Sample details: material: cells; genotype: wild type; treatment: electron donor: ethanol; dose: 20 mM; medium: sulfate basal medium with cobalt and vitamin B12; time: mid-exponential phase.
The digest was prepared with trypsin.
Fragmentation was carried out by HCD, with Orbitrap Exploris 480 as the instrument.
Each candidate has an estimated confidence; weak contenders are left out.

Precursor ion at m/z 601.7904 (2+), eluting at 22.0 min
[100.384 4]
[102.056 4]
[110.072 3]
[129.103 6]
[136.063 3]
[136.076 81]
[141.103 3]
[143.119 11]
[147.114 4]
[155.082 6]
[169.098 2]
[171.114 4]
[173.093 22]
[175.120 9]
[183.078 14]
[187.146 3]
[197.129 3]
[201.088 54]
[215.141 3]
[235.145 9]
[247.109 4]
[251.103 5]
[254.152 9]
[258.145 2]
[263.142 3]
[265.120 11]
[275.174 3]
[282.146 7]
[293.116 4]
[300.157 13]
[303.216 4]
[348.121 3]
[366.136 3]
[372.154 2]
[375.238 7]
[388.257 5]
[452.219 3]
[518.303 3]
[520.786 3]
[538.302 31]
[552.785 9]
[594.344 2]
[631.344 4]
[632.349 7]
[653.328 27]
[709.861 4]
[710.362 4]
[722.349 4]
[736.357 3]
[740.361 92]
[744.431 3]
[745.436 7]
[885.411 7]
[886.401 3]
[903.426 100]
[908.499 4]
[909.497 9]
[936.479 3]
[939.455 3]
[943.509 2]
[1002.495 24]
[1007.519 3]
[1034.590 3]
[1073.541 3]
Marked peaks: 175.120 = y(1) | 375.238 = y(3) | 538.302 = y(4) | 653.328 = y(5) | 740.361 = y(6) | 903.426 = y(7) | 452.219 = y(7)++ | 1002.495 = y(8) | 1073.541 = y(9) | 201.088 = b(2) | 300.157 = b(3) | 722.349 = y(6)-H2O | 885.411 = y(7)-H2O | 886.401 = y(7)-NH3 | 183.078 = b(2)-H2O | 282.146 = b(3)-H2O | 102.056 = a(1) | 173.093 = a(2) | 143.119 = internal AV-CO | 171.114 = internal AV | 235.145 = internal VY-CO | 251.103 = internal YS | 263.142 = internal VY | 136.076 = immonium Y
Putative peptide: EAVYSDYSLR
Certainty: 99%
Could also be: none found
Modified residues: none; Formula: C53H79N13O19; Error: +3.9 ppm; Explained intensity: 76%; Bonds covered: 8 of 9